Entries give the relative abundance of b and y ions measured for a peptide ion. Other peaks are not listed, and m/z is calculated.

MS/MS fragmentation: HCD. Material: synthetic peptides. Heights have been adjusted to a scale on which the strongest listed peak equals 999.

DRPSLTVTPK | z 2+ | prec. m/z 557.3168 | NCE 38
  147.113: 370 = y1
  244.166: 999 = y2
  272.135: 103 = b2
  335.680: 28 = b6²⁺
  345.213: 79 = y3
  435.738: 36 = b8²⁺
  456.220: 24 = b4
  499.803: 31 = y9²⁺
  569.304: 100 = b5
  670.352: 309 = b6
  769.420: 243 = b7
  870.468: 370 = b8

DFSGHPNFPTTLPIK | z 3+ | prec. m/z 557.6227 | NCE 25
  147.113: 24 = y1
  263.103: 156 = b2
  350.135: 8 = b3
  357.250: 76 = y3
  378.159: 5 = b7²⁺
  385.245: 177 = y7²⁺
  451.693: 5 = b8²⁺
  458.779: 7 = y8²⁺
  470.334: 15 = y4
  500.220: 8 = b9²⁺
  544.215: 23 = b5
  550.743: 6 = b10²⁺
  564.327: 52 = y10²⁺
  571.381: 48 = y5
  632.856: 42 = y11²⁺
  661.367: 106 = y12²⁺
  672.429: 81 = y6
  704.883: 999 = y13²⁺
  755.311: 56 = b7
  769.482: 200 = y7
  902.379: 98 = b8
  916.550: 8 = y8
  1127.646: 107 = y10

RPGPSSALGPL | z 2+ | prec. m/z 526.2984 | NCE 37
  132.102: 45 = y1
  229.155: 947 = y2
  254.161: 104 = b2
  286.176: 291 = y3
  311.183: 16 = b3
  327.172: 29 = b7²⁺
  383.714: 18 = b8²⁺
  412.225: 43 = b9²⁺
  460.751: 22 = b10²⁺
  495.267: 14 = b5
  582.299: 82 = b6
  653.337: 306 = b7
  766.421: 397 = b8
  823.442: 999 = b9

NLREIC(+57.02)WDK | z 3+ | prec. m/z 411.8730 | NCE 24
  147.113: 162 = y1
  224.613: 11 = y3²⁺
  228.134: 54 = b2
  257.143: 49 = b4²⁺
  262.140: 239 = y2
  304.628: 182 = y4²⁺
  313.685: 16 = b5²⁺
  361.171: 30 = y5²⁺
  425.692: 10 = y6²⁺
  448.219: 857 = y3
  503.742: 999 = y7²⁺
  513.278: 235 = b4
  560.284: 750 = y8²⁺
  608.250: 912 = y4
  626.362: 138 = b5
  721.334: 41 = y5
  786.393: 13 = b6
  850.376: 48 = y6

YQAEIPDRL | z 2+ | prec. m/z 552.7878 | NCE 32
  132.102: 14 = y1
  250.645: 11 = y4²⁺
  288.203: 117 = y2
  292.129: 332 = b2
  307.187: 3 = y5²⁺
  363.166: 85 = b3
  403.230: 12 = y3
  492.209: 41 = b4
  500.283: 475 = y4
  605.293: 4 = b5
  613.367: 259 = y5
  742.409: 222 = y6
  813.446: 999 = y7
  941.505: 41 = y8
  973.474: 5 = b8

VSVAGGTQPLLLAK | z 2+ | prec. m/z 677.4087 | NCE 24
  147.113: 114 = y1
  187.108: 354 = b2
  218.150: 376 = y2
  286.176: 533 = b3
  331.234: 326 = y3
  357.213: 520 = b4
  391.760: 3 = y7²⁺
  414.235: 66 = b5
  442.284: 10 = y8²⁺
  444.318: 106 = y4
  470.795: 8 = y9²⁺
  471.256: 32 = b6
  499.306: 40 = y10²⁺
  534.824: 217 = y11²⁺
  557.402: 13 = y5
  572.304: 32 = b7
  584.358: 462 = y12²⁺
  627.874: 121 = y13²⁺
  654.455: 499 = y6
  700.362: 88 = b8
  782.513: 139 = y7
  797.415: 3 = b9
  883.561: 137 = y8
  910.499: 18 = b10
  940.583: 304 = y9
  997.604: 999 = y10
  1023.583: 42 = b11
  1068.641: 695 = y11
  1136.667: 34 = b12
  1167.710: 82 = y12
  1207.704: 13 = b13
  1254.742: 28 = y13

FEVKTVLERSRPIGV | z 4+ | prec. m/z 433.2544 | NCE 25
  118.086: 114 = y1
  175.108: 56 = y2
  277.118: 361 = b2
  303.168: 29 = b5²⁺
  375.896: 41 = y10³⁺
  376.187: 61 = b3
  385.245: 17 = y4
  409.579: 23 = y11³⁺
  452.277: 208 = y12³⁺
  457.264: 148 = y8²⁺
  485.300: 892 = y13³⁺
  504.282: 54 = b4
  513.806: 999 = y9²⁺
  519.303: 45 = b13³⁺
  528.314: 857 = y14³⁺
  538.310: 287 = b14³⁺
  563.341: 563 = y10²⁺
  613.864: 906 = y11²⁺
  677.912: 340 = y12²⁺
  704.398: 19 = b6

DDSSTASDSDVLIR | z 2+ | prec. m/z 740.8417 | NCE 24
  175.119: 145 = y1
  231.061: 188 = b2
  288.203: 126 = y2
  318.093: 183 = b3
  401.287: 190 = y3
  405.125: 60 = b4
  500.355: 73 = y4
  506.173: 64 = b5
  538.783: 54 = y10²⁺
  577.210: 151 = b6
  582.299: 44 = y11²⁺
  615.382: 65 = y5
  625.815: 92 = y12²⁺
  664.242: 50 = b7
  683.328: 6 = y13²⁺
  702.414: 191 = y6
  779.269: 19 = b8
  817.441: 309 = y7
  866.301: 10 = b9
  904.473: 999 = y8
  975.511: 707 = y9
  981.328: 17 = b10
  1076.558: 366 = y10
  1080.396: 27 = b11
  1163.590: 145 = y11
  1193.480: 22 = b12
  1250.622: 29 = y12
  1306.564: 18 = b13

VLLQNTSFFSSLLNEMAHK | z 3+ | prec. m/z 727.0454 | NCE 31
  147.113: 82 = y1
  213.160: 999 = b2
  284.172: 237 = y2
  326.244: 114 = b3
  355.209: 138 = y3
  365.171: 19 = y6²⁺
  421.713: 51 = y7²⁺
  454.302: 29 = b4
  478.255: 31 = y8²⁺
  486.249: 165 = y4
  521.771: 29 = y9²⁺
  565.287: 56 = y10²⁺
  568.345: 18 = b5
  615.292: 134 = y5
  638.821: 83 = y11²⁺
  669.393: 10 = b6
  712.356: 102 = y12²⁺
  729.335: 494 = y6
  755.872: 115 = y13²⁺
  806.395: 100 = y14²⁺
  842.419: 527 = y7
  863.417: 236 = y15²⁺
  903.493: 71 = b8
  927.446: 117 = y16²⁺
  955.503: 204 = y8
  983.988: 153 = y17²⁺
  1040.530: 24 = y18²⁺
  1042.535: 236 = y9
  1050.562: 15 = b9
  1129.567: 452 = y10
  1276.635: 290 = y11
  1423.704: 128 = y12
  1510.736: 112 = y13
  1611.784: 43 = y14
  1725.827: 28 = y15